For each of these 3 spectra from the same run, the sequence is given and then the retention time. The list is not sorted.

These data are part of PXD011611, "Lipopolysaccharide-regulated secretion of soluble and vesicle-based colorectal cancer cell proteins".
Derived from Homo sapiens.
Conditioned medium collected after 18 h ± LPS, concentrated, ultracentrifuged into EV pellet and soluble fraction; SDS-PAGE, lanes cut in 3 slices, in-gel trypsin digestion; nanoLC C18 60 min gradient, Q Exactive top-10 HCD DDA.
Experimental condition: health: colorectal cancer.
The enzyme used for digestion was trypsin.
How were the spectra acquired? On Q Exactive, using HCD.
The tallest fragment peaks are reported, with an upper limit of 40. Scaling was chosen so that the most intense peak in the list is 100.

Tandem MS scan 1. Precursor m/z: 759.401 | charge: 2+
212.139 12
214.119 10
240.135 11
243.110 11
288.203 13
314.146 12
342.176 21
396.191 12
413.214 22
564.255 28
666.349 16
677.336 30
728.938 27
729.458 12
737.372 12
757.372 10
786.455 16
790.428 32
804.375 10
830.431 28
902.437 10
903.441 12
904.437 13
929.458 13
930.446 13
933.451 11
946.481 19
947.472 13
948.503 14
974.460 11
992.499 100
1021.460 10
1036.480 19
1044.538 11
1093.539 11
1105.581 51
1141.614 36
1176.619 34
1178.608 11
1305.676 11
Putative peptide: VNQAIW(+15.99)LLC(+57.02)TGAR
Est. probability: 0.90
Labelled peaks:
212.139 12 none
214.119 10 b2
240.135 11 none
243.110 11 int. NQ
288.203 13 none
314.146 12 int. NQA
342.176 21 b3
396.191 12 b4-NH3
413.214 22 b4
564.255 28 y5
666.349 16 none
677.336 30 y6
728.938 27 none
729.458 12 none
737.372 12 none
757.372 10 none
786.455 16 none
790.428 32 y7
804.375 10 none
830.431 28 none
902.437 10 none
903.441 12 none
904.437 13 none
929.458 13 none
930.446 13 none
933.451 11 none
946.481 19 none
947.472 13 none
948.503 14 none
974.460 11 none
992.499 100 y8
1021.460 10 none
1036.480 19 none
1044.538 11 none
1093.539 11 none
1105.581 51 y9
1141.614 36 none
1176.619 34 y10
1178.608 11 none
1305.676 11 none
RT: 59.4 min

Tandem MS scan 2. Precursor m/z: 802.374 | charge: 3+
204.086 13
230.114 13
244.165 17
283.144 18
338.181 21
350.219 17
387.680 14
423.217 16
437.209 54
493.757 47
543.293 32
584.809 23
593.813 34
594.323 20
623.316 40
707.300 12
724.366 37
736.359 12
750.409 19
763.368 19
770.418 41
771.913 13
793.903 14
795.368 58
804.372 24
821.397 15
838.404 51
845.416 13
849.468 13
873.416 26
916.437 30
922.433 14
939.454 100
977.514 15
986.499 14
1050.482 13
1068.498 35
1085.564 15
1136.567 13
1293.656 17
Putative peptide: VLHEAEGHIVTC(+47.98)ETNTGEVYR
Est. probability: 0.90
Labelled peaks:
204.086 13 none
230.114 13 none
244.165 17 none
283.144 18 none
338.181 21 y2
350.219 17 b3
387.680 14 none
423.217 16 none
437.209 54 b8²⁺
493.757 47 b9²⁺
543.293 32 b10²⁺
584.809 23 b11-H2O²⁺
593.813 34 b11²⁺
594.323 20 none
623.316 40 y5
707.300 12 none
724.366 37 y6
736.359 12 b7
750.409 19 none
763.368 19 none
770.418 41 none
771.913 13 none
793.903 14 none
795.368 58 none
804.372 24 none
821.397 15 none
838.404 51 y7
845.416 13 none
849.468 13 none
873.416 26 b8
916.437 30 none
922.433 14 y8-NH3
939.454 100 y8
977.514 15 none
986.499 14 b9
1050.482 13 y9-H2O
1068.498 35 y9
1085.564 15 b10
1136.567 13 none
1293.656 17 none
RT: 37.5 min

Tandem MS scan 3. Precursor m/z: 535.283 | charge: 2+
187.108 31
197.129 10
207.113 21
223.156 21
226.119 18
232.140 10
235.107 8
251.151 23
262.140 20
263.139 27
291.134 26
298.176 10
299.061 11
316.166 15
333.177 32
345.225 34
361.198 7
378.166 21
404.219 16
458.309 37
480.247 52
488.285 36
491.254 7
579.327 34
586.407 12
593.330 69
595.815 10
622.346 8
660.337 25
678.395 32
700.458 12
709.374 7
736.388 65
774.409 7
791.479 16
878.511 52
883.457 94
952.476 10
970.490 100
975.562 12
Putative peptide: VSFE(+14.02)LFADK
Est. probability: 0.90
Labelled peaks:
187.108 31 b2
197.129 10 none
207.113 21 int. SF-CO
223.156 21 none
226.119 18 none
232.140 10 none
235.107 8 int. SF
251.151 23 none
262.140 20 y2
263.139 27 int. FE(+14.02)-CO
291.134 26 int. FE(+14.02)
298.176 10 none
299.061 11 none
316.166 15 b3-H2O
333.177 32 y3
345.225 34 none
361.198 7 none
378.166 21 int. SFE(+14.02)
404.219 16 int. FE(+14.02)L
458.309 37 none
480.247 52 y4
488.285 36 none
491.254 7 int. SFE(+14.02)L
579.327 34 none
586.407 12 none
593.330 69 y5
595.815 10 none
622.346 8 none
660.337 25 none
678.395 32 none
700.458 12 none
709.374 7 none
736.388 65 y6
774.409 7 none
791.479 16 none
878.511 52 none
883.457 94 y7
952.476 10 y8-H2O
970.490 100 y8
975.562 12 none
RT: 61.3 min